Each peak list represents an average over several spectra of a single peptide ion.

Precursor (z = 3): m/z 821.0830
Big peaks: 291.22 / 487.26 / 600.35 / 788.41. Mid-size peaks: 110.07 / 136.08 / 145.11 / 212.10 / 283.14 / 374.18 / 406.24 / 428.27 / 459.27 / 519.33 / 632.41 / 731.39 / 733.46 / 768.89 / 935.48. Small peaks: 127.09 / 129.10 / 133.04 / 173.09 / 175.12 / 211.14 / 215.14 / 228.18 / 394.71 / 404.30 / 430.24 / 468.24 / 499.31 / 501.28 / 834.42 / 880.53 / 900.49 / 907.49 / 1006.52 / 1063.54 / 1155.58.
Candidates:
  (itraq4)-DNILMGFAGATADC(cam)FTLLDK(itraq4) 0.99
PTMs: an iTRAQ 4-plex tag on the N-terminus, carbamidomethylation on C14 and an iTRAQ 4-plex tag on K20; Elemental formula: C103[13C]6H173N25[15N]2O33S2; Explained intensity: 70%; Cleavages seen: 15 of 19; Order taken from the database: D1-N2, A10-A12, D13-C14
Interpreted peaks: {"291.22": "y1", "406.24": "y2", "519.33": "y3", "632.41": "y4", "733.46": "y5", "880.53": "y6", "1155.58": "y8", "374.18": "b2", "487.26": "b3", "600.35": "b4", "731.39": "b5", "788.41": "b6", "935.48": "b7", "1006.52": "b8", "1063.54": "b9", "459.27": "a3", "907.49": "a7", "173.09": "int AT", "215.14": "int TL", "133.04": "immonium C(cam)", "145.11": "cleaved tag"}

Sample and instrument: Source species: Plasmodium falciparum. MS2 fragmentation method: HCD.